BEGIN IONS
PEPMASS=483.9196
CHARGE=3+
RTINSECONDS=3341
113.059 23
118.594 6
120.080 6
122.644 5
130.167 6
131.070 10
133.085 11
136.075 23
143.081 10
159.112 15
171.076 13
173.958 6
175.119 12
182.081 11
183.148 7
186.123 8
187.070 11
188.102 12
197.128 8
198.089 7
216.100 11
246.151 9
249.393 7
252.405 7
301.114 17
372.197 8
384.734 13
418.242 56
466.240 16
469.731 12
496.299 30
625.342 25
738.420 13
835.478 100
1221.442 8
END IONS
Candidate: NTGENVPLEHIAR, probability 0.99
Mods: none
Bonds covered: 6 of 12
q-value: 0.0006
Precursor neutral mass: 1448.737 Da
Fragment assignments: 175.119: y1+, 187.070: internal GE, 188.102: a2+, 197.128: internal VP, 198.089: b2-H2O+, 216.100: b2+, 301.114: internal GEN, 418.242: y7++, 496.299: y4+, 625.342: y5+, 738.420: y6+, 835.478: y7+

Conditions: The material is from Arabidopsis thaliana. Experimental condition: material: leaf; extract: anti-GFP immunoprecipitate, on-bead tryptic digest. Cleaved with trypsin. Analysis was carried out on LTQ Orbitrap.